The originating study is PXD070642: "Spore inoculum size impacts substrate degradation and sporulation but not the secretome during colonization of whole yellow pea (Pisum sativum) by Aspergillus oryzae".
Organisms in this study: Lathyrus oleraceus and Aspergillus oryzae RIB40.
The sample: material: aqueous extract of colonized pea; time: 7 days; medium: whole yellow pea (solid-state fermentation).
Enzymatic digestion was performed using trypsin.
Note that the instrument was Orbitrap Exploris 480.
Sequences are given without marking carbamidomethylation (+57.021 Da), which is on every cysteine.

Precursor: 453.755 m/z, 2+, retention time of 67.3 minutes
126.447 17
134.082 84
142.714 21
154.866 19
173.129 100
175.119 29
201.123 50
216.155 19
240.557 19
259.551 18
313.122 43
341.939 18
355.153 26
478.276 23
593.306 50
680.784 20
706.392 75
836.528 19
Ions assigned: y1 +R at 175.12; y3 +IW[+3.9949] at 478.28; y4 +D at 593.31; y5 +I at 706.39; b2 +SL at 201.12; a2 at 173.13
Rank 1: SLIDIW[+3.9949]R
Assignment confidence: 0.90
Other contenders: none close
Molecular formula: C41H67N11O12
Monoisotopic mass: 905.4971 Da
Share of listed intensity explained: 50%
Cleavages seen: 4 of 6
Measured neutral mass: 905.495 Da